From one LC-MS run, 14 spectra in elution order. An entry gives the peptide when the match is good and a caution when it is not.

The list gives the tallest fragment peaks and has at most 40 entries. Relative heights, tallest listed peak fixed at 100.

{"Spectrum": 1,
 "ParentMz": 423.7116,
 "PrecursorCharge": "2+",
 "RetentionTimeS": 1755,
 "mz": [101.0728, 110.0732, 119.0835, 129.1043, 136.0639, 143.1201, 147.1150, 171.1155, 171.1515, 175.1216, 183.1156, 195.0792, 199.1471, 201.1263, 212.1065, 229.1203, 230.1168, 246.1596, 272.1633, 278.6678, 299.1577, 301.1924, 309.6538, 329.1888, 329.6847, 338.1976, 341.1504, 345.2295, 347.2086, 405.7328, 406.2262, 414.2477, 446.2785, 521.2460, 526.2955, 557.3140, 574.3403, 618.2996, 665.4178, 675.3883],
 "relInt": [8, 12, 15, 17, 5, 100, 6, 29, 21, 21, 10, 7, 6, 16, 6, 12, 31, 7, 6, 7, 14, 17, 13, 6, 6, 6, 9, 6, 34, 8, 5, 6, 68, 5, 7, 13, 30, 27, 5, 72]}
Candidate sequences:
1. IDPDQMK, probability 85%
Modifications: none
Residues whose order the peaks leave open: I1-D2, D4-M6
Identified fragments: y5 618.2996; y1-H2O 129.1043; a2 201.1263; y5++ 309.6538; b2 229.1203; immonium Q 101.0728; y1 147.1150; y4 521.2460
Likely co-fragmented peptide: GITQVTAR/2 at m/z 423.25, with b2 171.1155; y1 175.1216; y2 246.1596; b3 272.1633; y3 347.2086; y4 446.2785; y5 574.3403; y6 675.3883

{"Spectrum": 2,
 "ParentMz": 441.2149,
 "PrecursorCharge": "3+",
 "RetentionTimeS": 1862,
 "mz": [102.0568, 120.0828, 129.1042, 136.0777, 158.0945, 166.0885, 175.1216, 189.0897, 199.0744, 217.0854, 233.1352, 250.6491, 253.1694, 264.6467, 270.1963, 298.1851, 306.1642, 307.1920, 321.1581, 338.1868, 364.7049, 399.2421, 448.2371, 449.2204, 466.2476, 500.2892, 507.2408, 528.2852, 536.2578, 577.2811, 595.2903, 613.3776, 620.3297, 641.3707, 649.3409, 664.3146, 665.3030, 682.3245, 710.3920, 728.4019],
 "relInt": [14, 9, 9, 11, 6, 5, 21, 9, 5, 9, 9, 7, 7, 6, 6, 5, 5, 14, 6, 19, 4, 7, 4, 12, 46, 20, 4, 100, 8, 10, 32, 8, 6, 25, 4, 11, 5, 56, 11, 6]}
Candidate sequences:
1. ENADDKITEMR, probability 90%
Modifications: none
Residues whose order the peaks leave open: E1-K6, T8-E9
Identified fragments: y1 175.1216; a1 102.0568; y4 536.2578; y1-NH3 158.0945; y2 306.1642; y5 649.3409

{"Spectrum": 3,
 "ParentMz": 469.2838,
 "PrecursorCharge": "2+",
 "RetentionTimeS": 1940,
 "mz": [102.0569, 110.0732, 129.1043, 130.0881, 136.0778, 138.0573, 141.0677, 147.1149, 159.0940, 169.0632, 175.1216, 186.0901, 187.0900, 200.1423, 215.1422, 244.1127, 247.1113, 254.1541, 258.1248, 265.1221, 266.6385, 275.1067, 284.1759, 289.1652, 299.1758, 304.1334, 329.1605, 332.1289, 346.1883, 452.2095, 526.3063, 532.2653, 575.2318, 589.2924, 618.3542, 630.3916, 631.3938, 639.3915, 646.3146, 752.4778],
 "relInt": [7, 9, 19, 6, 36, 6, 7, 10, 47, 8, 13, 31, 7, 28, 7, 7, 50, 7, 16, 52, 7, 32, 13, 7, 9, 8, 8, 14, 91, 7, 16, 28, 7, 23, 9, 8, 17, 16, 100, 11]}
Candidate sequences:
1. ANLLIEHK, probability 99%
Modifications: none
Residues whose order the peaks leave open: A1-N2, I5-E6
Identified fragments: b2 186.0901; y1-H2O 129.1043; y4 526.3063; y5 639.3915; y2 284.1759; y6 752.4778; y1 147.1149; b3 299.1758; immonium H 110.0732; b2-NH3 169.0632; immonium E 102.0569; y1-NH3 130.0881

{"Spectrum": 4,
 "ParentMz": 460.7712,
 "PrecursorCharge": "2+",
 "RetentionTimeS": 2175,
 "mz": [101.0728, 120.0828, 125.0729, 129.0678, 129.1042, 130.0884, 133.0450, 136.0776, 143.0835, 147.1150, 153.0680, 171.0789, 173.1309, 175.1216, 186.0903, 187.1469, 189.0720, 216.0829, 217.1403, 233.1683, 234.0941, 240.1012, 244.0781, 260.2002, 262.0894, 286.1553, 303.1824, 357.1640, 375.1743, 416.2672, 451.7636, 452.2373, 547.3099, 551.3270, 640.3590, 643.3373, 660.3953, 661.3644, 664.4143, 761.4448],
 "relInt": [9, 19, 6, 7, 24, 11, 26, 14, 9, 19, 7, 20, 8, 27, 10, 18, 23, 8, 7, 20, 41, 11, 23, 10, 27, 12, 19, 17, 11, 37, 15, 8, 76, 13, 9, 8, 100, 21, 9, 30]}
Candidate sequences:
1. QQLYQLK, probability 90%
Modifications: none
Residues whose order the peaks leave open: Y4-Q5
Identified fragments: y1 147.1150; prec-H2O++ 451.7636; immonium Y 136.0776; y4 551.3270; b2-NH3 240.1012; y1-NH3 130.0884; y2 260.2002; y5 664.4143; a1 101.0728

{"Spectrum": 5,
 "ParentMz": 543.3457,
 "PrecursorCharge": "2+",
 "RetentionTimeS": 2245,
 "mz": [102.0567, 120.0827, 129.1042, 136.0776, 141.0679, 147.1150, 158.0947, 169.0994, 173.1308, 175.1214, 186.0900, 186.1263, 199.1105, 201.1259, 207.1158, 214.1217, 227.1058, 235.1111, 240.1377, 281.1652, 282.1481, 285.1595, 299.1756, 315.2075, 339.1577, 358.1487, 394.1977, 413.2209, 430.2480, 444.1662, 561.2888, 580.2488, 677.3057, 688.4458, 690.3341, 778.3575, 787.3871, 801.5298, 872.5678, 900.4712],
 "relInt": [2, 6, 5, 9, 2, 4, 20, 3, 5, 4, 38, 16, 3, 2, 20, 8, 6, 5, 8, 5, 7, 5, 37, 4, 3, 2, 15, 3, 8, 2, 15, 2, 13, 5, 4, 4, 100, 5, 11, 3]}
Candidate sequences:
1. NVALSVLNKK, probability 90%
Modifications: none
Residues whose order the peaks leave open: N1-V2, S5-K9
Identified fragments: a2 186.1263; y8 872.5678; b2 214.1217; y1-H2O 129.1042; y7 801.5298; y6 688.4458; b3 285.1595; y1 147.1150
Likely co-fragmented peptide: NAIPEMPASR/2 at m/z 543.28, with y1 175.1214; b2 186.0900; b3 299.1756; y4 430.2480; y5 561.2888; y6 690.3341; y7 787.3871; y8 900.4712

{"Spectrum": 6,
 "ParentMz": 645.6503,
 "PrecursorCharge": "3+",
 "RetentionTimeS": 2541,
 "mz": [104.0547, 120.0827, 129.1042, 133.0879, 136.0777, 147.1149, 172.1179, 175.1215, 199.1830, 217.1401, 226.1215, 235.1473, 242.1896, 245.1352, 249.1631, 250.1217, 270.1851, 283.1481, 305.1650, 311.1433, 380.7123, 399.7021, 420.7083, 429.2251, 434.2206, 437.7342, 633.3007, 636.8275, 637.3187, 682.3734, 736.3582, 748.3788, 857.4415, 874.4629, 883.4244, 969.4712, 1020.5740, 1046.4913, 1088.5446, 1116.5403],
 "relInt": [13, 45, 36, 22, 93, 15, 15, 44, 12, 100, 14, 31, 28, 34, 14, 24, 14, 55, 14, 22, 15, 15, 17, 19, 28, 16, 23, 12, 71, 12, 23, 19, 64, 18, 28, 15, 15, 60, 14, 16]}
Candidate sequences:
1. FYEPQAGEMSIGNHNLK, probability 90%
Modifications: none
Residues whose order the peaks leave open: F1-Y2, P4-I11, G12-L16
Identified fragments: immonium Y 136.0777; a2 283.1481; immonium F 120.0827; b2 311.1433; y14++ 748.3788; y1 147.1149; immonium M 104.0547; y6 682.3734

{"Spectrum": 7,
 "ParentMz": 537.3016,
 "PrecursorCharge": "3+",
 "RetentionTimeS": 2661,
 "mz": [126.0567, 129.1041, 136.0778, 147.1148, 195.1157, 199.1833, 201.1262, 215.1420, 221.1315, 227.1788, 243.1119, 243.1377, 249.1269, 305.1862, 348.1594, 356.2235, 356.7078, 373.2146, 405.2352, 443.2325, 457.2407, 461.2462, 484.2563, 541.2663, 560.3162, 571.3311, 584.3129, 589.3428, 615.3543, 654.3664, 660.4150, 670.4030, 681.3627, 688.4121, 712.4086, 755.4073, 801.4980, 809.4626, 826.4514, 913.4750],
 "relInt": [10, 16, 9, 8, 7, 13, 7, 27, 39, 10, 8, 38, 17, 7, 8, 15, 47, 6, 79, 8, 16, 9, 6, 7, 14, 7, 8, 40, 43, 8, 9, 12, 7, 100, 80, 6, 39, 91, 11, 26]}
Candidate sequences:
1. IELIEVPDEKAPEK, probability 90%
Modifications: none
Residues whose order the peaks leave open: I1-E2, I4-V6, P7-A11, P12-E13
Identified fragments: b2 243.1377; a2 215.1420; y8 913.4750; y1-H2O 129.1041; y8++ 457.2407; b3 356.2235; y1 147.1148; y3 373.2146
Likely co-fragmented peptide: KPYSIVIPPPNVTGK/3 at m/z 537.32, with y3 305.1862; b5 589.3428; y6 615.3543; b6 688.4121; y7 712.4086; b7 801.4980; y8 809.4626

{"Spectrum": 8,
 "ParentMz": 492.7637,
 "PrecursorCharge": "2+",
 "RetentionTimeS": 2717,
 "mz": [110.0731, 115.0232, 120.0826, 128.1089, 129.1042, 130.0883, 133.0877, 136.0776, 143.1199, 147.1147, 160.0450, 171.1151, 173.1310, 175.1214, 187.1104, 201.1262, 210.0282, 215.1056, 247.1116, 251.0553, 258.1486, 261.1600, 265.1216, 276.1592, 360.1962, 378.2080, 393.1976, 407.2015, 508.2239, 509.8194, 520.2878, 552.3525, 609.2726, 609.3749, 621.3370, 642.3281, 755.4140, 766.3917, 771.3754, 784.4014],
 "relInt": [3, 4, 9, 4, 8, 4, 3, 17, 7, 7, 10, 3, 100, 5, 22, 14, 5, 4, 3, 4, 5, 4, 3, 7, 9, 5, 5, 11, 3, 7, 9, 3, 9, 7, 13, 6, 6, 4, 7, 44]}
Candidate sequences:
1. SIYTLMEK, probability 99%
Modifications: none
Residues whose order the peaks leave open: S1-I2
Identified fragments: a2 173.1310; y6 784.4014; immonium Y 136.0776; b2 201.1262; y5 621.3370; y3 407.2015; y4 520.2878; internal-IYT-H2O 360.1962; y1-H2O 129.1042; y1 147.1147; y2 276.1592; internal-IYT 378.2080; y2-H2O 258.1486; y6-H2O 766.3917; y1-NH3 130.0883; internal-YT 265.1216; internal-YT-H2O 247.1116
Likely co-fragmented peptide: GADRIELITDSMR/3 at m/z 492.93, with y1 175.1214; y3 393.1976; y4 508.2239; y5 609.2726; b6 642.3281; b7 755.4140

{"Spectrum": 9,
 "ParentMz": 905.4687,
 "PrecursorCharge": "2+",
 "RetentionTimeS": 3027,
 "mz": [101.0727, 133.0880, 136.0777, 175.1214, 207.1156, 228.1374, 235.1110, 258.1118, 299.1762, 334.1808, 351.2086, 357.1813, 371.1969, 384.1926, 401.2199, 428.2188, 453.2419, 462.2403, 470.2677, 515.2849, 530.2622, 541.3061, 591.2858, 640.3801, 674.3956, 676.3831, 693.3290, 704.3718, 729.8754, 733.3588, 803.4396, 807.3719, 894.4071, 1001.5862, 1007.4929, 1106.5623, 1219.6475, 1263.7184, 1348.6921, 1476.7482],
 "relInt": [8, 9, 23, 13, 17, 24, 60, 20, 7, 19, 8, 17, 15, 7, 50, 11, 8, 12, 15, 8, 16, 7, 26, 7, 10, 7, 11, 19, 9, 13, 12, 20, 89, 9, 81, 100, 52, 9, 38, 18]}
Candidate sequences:
1. YAVQEIVISNYEPER, probability 99%
Modifications: none
Residues whose order the peaks leave open: Y1-A2, P13-E14
Identified fragments: y9 1106.5623; y7 894.4071; y8 1007.4929; b2 235.1110; y10 1219.6475; y3 401.2199; y11 1348.6921; b5 591.2858; internal-VQ 228.1374; immonium Y 136.0777; internal-QE 258.1118; y6 807.3719; b6 704.3718; b3 334.1808; y12 1476.7482; a2 207.1156; internal-VQE 357.1813; y4 530.2622; internal-VQEI 470.2677; internal-QEI 371.1969; y1 175.1214; b4 462.2403; b7 803.4396; y5 693.3290; internal-AVQE 428.2188; y12-H2O++ 729.8754; immonium Q 101.0727; y3-NH3 384.1926; internal-AVQ 299.1762

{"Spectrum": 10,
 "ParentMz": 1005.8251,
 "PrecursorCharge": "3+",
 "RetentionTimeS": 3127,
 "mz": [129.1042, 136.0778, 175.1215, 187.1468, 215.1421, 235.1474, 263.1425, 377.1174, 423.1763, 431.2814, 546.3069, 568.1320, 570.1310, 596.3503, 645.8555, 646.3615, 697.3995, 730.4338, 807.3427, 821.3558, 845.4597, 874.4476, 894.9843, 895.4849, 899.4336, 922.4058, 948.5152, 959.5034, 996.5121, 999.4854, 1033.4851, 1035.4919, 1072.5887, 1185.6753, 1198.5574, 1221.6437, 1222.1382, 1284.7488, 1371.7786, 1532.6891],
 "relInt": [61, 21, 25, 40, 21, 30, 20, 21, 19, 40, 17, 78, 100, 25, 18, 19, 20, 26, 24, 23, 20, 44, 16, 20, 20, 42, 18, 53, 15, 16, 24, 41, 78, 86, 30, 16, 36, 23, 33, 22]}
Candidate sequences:
1. DGKPVVTPSQDM[Oxidation]VLGNYYLTMEEEQR, probability 90%
Modifications: oxidation on M12
Residues whose order the peaks leave open: D1-V6, P8-L14, G15-Y17, M21-Q25
Identified fragments: y7 922.4058; y8 1035.4919; y9 1198.5574; y1 175.1215; b6 596.3503; y6 821.3558; y12 1532.6891; immonium Y 136.0778; b7 697.3995

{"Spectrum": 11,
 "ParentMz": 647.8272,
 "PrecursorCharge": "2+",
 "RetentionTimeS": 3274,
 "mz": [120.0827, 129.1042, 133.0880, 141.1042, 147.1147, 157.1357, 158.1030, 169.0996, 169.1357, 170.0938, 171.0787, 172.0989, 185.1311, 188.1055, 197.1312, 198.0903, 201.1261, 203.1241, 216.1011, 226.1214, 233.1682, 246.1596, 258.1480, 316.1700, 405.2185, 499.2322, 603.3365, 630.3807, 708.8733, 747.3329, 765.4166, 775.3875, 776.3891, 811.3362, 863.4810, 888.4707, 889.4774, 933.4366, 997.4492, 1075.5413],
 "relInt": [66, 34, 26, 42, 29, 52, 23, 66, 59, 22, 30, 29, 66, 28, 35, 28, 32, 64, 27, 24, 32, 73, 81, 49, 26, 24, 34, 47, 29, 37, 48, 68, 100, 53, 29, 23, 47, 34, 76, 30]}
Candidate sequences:
1. ALLSVGMWDM[Oxidation]R, probability 30%
2. ALLSVGM[Oxidation]WDMR, probability 25%
Identified fragments (best match): b2 185.1311; y6 811.3362; a2 157.1357

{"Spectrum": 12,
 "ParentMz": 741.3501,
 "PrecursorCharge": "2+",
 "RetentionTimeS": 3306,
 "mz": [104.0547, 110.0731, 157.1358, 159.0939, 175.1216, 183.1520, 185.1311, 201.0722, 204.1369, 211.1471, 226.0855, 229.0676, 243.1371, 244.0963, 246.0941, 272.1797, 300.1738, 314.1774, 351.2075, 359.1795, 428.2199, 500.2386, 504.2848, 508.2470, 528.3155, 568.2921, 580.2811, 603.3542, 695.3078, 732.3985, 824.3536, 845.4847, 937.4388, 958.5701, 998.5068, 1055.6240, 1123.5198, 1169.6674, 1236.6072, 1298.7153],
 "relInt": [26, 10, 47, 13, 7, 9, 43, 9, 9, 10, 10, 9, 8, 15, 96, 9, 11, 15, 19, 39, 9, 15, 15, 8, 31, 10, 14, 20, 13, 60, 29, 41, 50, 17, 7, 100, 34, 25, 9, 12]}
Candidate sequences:
1. MNLWLEDNDFGK, probability 99%
Modifications: none
Residues whose order the peaks leave open: M1-N2, N8-D9, G11-K12
Identified fragments: b2 246.0941; y8 937.4388; b3 359.1795; y9 1123.5198; y7 824.3536; immonium M 104.0547; y3 351.2075; y5 580.2811; y6 695.3078; immonium W 159.0939; y2 204.1369; b2-NH3 229.0676; y10 1236.6072
Likely co-fragmented peptide: ALENPLIEVTVER/2 at m/z 741.92, with y1 175.1216; b2 185.1311; b3 314.1774; b4 428.2199; y4 504.2848; y5 603.3542; y6 732.3985; y7 845.4847; y8 958.5701; y9 1055.6240; y10 1169.6674; y11 1298.7153

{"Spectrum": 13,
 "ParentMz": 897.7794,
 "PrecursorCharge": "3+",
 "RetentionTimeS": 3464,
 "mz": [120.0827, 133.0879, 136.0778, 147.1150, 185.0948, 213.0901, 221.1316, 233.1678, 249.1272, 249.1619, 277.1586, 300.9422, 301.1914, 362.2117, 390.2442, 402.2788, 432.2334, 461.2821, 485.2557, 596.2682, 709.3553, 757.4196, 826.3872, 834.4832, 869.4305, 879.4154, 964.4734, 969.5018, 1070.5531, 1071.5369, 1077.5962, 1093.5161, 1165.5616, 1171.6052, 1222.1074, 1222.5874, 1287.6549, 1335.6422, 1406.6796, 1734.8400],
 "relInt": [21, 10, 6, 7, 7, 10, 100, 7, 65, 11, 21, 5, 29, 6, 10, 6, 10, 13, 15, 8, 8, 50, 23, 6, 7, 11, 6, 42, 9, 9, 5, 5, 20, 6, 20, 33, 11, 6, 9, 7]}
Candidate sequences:
1. TFLGMNGVHPDFGFTTPDPEEAALK, probability 90%
Modifications: none
Residues whose order the peaks leave open: T1-F2, G4-M5, N6-H9, P10-F14, P17-D18, P19-E21, A22-L24
Identified fragments: a2 221.1316; b2 249.1272; y7 757.4196; y9 969.5018; immonium F 120.0827; y23++ 1222.1074; y22++ 1165.5616; y9++ 485.2557; internal-PD 213.0901; y20++ 1071.5369; y10 1070.5531; y1 147.1150; internal-PD-CO 185.0948; y16 1734.8400; b3 362.2117; y4 402.2788; y11 1171.6052
Likely co-fragmented peptide: YLIAIEEGNFDVMPGK/2 at m/z 898.46, with b2 277.1586; y3 301.1914; b3 390.2442; y4 432.2334; b4 461.2821; y9 964.4734; y10 1093.5161; y12 1335.6422; y13 1406.6796

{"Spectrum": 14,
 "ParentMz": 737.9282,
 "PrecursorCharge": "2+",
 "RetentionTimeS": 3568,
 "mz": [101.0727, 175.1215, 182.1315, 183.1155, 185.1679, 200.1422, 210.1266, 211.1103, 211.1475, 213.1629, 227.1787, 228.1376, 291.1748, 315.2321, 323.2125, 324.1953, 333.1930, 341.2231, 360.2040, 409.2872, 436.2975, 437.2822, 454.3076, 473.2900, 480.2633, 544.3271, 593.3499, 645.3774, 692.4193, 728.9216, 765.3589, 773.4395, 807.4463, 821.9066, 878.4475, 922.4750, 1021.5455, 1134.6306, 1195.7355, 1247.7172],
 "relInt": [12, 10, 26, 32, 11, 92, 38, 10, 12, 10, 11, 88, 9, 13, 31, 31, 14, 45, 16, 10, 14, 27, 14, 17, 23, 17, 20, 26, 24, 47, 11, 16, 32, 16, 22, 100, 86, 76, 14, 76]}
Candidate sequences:
1. QVILVDDVLFTGR, probability 99%
Modifications: none
Residues whose order the peaks leave open: Q1-V2, T11-G12
Identified fragments: y8 922.4750; a2 200.1422; b2 228.1376; y9 1021.5455; y10 1134.6306; y11 1247.7172; prec-H2O++ 728.9216; b3 341.2231; b2-H2O 210.1266; y7 807.4463; b3-NH3 324.1953; b3-H2O 323.2125; b4-NH3 437.2822; y6 692.4193; y4 480.2633; y5 593.3499; y3 333.1930; b4-H2O 436.2975; b4 454.3076; a1 101.0727; internal-IL 227.1787; internal-VI-CO 185.1679; b2-NH3 211.1103; internal-VI 213.1629; y1 175.1215

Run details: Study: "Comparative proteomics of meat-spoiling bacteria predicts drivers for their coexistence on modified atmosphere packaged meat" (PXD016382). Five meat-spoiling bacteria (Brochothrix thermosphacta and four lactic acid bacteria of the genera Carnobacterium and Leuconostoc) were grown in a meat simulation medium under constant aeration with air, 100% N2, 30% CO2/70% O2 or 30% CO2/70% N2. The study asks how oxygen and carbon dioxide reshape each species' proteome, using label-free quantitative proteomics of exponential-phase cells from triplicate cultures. Recorded for this sample: material: bacterial cells; medium: meat simulation medium; time: exponential growth phase. Peptides were generated by digestion with trypsin. For these measurements the instrument was Q Exactive HF-X and fragmentation was done by HCD.